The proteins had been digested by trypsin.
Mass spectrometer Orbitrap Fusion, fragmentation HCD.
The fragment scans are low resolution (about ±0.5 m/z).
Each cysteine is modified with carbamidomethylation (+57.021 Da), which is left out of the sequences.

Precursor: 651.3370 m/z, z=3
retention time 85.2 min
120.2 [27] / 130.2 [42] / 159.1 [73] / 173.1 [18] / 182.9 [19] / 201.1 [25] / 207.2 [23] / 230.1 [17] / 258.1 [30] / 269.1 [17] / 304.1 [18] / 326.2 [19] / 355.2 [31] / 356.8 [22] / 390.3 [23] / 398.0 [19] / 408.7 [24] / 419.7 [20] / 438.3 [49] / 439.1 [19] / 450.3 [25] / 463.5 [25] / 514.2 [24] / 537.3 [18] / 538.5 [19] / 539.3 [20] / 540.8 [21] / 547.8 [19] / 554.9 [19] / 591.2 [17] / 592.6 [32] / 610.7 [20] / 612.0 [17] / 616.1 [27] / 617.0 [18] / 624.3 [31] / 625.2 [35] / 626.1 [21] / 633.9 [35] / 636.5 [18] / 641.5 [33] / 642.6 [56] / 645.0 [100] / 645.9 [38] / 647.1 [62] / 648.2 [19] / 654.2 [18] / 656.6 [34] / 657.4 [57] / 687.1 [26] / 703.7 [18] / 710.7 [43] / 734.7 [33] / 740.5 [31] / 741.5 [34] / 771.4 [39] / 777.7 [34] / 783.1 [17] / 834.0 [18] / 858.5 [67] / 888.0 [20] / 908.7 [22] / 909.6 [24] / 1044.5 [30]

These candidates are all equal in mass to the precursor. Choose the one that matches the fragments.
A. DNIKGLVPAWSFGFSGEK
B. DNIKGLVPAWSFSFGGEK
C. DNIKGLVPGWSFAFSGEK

B. Matched ions (b and y): 13 for A, 16 for B and 8 for C.

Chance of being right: 0.99
Peak identities:
y_4	390.3
y_5	537.3
y_6	624.3
y_7	771.4
y_8	858.5
y_9	1044.5
y_12 2+	656.6
y_14 2+	741.5
b_2	230.1
b_6	641.5
b_7	740.5
b_9	908.7
b_10 2+	547.8
b_3-NH3	326.2
immonium F	120.2
immonium W	159.1